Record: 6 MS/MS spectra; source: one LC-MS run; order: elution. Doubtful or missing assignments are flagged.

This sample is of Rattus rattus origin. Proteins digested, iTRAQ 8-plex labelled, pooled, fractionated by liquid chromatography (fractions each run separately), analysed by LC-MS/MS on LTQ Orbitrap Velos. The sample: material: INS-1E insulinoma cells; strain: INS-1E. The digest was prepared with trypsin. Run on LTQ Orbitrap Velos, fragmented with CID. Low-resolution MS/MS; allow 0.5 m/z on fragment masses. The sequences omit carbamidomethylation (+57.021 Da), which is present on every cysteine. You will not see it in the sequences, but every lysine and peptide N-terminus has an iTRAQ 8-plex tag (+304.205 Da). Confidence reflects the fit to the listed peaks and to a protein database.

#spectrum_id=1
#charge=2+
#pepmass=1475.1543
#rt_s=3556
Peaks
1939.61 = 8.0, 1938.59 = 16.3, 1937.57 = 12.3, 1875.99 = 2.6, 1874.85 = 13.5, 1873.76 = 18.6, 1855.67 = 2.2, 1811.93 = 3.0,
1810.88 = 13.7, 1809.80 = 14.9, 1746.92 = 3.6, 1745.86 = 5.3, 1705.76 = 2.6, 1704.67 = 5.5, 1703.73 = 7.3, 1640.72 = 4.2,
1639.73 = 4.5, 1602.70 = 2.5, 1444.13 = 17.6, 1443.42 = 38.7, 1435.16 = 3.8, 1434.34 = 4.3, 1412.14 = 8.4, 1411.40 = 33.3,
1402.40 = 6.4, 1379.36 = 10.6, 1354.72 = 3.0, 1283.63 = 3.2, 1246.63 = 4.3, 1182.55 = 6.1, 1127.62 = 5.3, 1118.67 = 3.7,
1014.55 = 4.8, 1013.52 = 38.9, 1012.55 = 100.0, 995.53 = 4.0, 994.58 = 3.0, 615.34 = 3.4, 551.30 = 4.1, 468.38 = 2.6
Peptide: YMPGSAGM(+31.99)DTTM(+15.99)AGVDPFTGNSAYR - 0.20; alternatively YM(+31.99)PGSAGMDTTM(+15.99)AGVDPFTGNSAYR - 0.15
Precursor neutral mass: 2948.294 Da
Annotation, taking the likeliest candidate: {"1012.55": "y9", "1127.62": "y10", "1283.63": "y12", "1354.72": "y13", "1602.70": "y15", "1703.73": "y16", "468.38": "b1", "1246.63": "b9", "1937.57": "b16", "994.58": "y9-H2O", "995.53": "y9-NH3", "1118.67": "y22-H2O++", "1013.52": "y9 13C", "1704.67": "y16 13C", "1938.59": "b16 13C"}

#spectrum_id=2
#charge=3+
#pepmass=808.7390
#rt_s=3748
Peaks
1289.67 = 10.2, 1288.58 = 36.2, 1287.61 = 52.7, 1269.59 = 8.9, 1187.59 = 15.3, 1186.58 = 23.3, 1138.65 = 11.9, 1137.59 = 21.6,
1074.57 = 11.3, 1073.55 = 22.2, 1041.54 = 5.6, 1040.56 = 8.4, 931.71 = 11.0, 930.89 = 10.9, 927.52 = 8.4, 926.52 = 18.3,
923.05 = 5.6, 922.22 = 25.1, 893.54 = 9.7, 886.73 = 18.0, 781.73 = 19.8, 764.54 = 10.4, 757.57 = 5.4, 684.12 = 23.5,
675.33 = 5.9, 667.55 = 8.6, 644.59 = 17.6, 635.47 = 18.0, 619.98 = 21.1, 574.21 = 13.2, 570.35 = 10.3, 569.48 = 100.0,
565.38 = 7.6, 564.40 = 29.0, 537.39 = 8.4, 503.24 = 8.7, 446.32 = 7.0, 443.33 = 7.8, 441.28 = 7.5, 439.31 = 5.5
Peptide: AEEYEFLTPM(+15.99)EEAP(+15.99)K - 0.85
Modified residues: oxidation on M10 and oxidation on P14
Bonds covered: 9 of 14
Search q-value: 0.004
Precursor neutral mass: 2423.195 Da
Annotation: {"564.40": "y2", "635.47": "y3", "764.54": "y4", "893.54": "y5", "1040.56": "y6", "1137.59": "y7", "569.48": "y7++", "619.98": "y8++", "926.52": "b5", "1073.55": "b6", "1186.58": "b7", "1287.61": "b8", "644.59": "b8++", "930.89": "b13++", "667.55": "y9-H2O++", "684.12": "b9-H2O++", "757.57": "b10-H2O++", "565.38": "y2 13C", "927.52": "b5 13C", "1041.54": "y6 13C", "1074.57": "b6 13C", "1138.65": "y7 13C", "1187.59": "b7 13C", "1288.58": "b8 13C"}

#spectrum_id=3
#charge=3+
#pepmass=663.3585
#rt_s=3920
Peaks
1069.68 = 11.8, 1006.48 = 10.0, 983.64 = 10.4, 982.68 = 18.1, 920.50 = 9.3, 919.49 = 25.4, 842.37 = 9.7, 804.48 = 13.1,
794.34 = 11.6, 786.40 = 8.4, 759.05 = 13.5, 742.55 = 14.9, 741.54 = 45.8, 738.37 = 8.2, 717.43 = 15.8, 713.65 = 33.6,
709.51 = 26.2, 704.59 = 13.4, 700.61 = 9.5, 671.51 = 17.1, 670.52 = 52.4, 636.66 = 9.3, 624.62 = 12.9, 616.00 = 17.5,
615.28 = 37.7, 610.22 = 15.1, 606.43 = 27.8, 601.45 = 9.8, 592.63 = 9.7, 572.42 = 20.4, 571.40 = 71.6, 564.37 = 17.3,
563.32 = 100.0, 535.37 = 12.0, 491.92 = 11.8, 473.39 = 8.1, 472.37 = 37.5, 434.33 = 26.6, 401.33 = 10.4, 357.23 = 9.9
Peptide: EEPGSDSGT(-18.01)TAVVALIR - 0.65; alternatively EEPGSDSGTT(-18.01)AVVALIR - 0.20
Precursor neutral mass: 1987.054 Da
Annotation, taking the likeliest candidate: {"401.33": "y3", "472.37": "y4", "571.40": "y5", "670.52": "y6", "741.54": "y7", "982.68": "y10", "491.92": "y10++", "1069.68": "y11", "636.66": "y13++", "713.65": "y15++", "434.33": "b1", "563.32": "b2", "717.43": "b4", "804.48": "b5", "919.49": "b6", "1006.48": "b7", "624.62": "b10++", "709.51": "b12++", "759.05": "b13++", "704.59": "y15-H2O++", "786.40": "b5-H2O", "615.28": "b10-H2O++", "700.61": "b12-H2O++", "535.37": "a2 or y11++", "473.39": "y4 13C", "564.37": "b2 13C", "572.42": "y5 13C", "671.51": "y6 13C", "742.55": "y7 13C", "920.50": "b6 13C", "983.64": "y10 13C"}

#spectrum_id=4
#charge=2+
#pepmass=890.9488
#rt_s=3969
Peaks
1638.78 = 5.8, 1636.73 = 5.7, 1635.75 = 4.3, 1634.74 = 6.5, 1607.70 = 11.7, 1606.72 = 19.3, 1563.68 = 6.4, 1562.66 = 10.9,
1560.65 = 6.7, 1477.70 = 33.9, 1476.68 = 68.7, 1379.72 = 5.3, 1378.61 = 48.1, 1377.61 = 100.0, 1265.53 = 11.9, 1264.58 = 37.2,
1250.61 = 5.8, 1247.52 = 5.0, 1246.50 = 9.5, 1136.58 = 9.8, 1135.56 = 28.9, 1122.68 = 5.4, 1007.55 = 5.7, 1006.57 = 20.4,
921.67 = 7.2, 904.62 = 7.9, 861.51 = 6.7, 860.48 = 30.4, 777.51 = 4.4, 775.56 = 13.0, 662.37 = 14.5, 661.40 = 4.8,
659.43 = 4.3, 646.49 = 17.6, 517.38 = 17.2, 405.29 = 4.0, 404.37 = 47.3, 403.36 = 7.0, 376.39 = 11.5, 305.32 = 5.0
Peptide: VIEEEW(+31.99)QQIDR - 0.90
Modified residues: dioxidation on W6
Bonds covered: 9 of 10
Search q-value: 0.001
Precursor neutral mass: 1779.883 Da
Annotation: {"403.36": "y3", "659.43": "y5", "1006.57": "y7", "1135.56": "y8", "1264.58": "y9", "1377.61": "y10", "404.37": "b1", "517.38": "b2", "646.49": "b3", "775.56": "b4", "904.62": "b5", "1122.68": "b6", "1250.61": "b7", "1606.72": "b10", "860.48": "y6-NH3", "376.39": "a1", "405.29": "b1 13C", "861.51": "y6-NH3 13C", "1007.55": "y7 13C", "1136.58": "y8 13C", "1265.53": "y9 13C", "1378.61": "y10 13C", "1607.70": "b10 13C"}

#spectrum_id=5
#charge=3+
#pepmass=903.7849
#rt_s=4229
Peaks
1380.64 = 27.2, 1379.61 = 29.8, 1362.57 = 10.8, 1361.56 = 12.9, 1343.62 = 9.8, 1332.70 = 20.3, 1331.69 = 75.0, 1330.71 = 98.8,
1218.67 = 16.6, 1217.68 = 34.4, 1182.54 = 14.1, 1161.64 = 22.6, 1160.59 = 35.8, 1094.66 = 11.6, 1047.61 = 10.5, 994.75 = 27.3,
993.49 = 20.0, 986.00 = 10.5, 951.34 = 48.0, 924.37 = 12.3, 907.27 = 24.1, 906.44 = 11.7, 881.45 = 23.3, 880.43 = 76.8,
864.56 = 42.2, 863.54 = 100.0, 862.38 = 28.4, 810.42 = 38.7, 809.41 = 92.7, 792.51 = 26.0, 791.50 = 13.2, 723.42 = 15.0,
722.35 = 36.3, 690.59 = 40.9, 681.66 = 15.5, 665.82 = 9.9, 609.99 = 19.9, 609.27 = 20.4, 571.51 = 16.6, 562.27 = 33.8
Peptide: DVAW(+15.99)APSIGLPTSTIASCSQDGR - 0.70
Precursor neutral mass: 2708.333 Da
Annotation: {"562.27": "y5", "722.35": "y6", "809.41": "y7", "880.43": "y8", "993.49": "y9", "1094.66": "y10", "1379.61": "y13", "690.59": "y13++", "924.37": "y18++", "792.51": "b4", "863.54": "b5", "1047.61": "b7", "1160.59": "b8", "1217.68": "b9", "1330.71": "b10", "951.34": "b16++", "994.75": "b17++", "1182.54": "b20++", "862.38": "y8-H2O", "723.42": "y6 13C", "810.42": "y7 13C", "864.56": "b5 13C", "881.45": "y8 13C", "1161.64": "b8 13C", "1218.67": "b9 13C", "1331.69": "b10 13C", "1380.64": "y13 13C"}

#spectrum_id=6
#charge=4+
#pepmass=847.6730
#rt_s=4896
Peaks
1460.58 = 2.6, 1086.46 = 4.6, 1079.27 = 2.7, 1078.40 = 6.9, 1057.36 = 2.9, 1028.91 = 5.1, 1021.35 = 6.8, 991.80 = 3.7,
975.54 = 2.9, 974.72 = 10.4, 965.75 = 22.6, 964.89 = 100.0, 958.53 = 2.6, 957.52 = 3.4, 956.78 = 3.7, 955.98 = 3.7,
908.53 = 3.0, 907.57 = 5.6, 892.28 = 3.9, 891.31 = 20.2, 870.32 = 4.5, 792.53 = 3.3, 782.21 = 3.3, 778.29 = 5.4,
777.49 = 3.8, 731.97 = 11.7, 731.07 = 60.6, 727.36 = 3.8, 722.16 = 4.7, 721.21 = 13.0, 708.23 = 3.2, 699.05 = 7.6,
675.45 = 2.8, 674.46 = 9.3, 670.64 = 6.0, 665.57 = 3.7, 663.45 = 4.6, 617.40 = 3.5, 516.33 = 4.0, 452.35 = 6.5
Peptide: MM(+31.99)QDDEM(+15.99)NIFINLTKDEFVELR - 0.50; alternatively M(+31.99)MQDDEM(+15.99)NIFINLTKDEFVELR - 0.35
Precursor neutral mass: 3386.663 Da
Annotation, taking the likeliest candidate: {"516.33": "y4", "663.45": "y5", "792.53": "y6", "907.57": "y7", "721.21": "y9++", "777.49": "y10++", "891.31": "y12++", "964.89": "y13++", "1021.35": "y14++", "1078.40": "y15++", "727.36": "b3", "957.52": "b5", "1086.46": "b6", "674.46": "b8++", "1460.58": "b9", "731.07": "b9++", "974.72": "b13++", "908.53": "y7 13C", "958.53": "b5 13C"}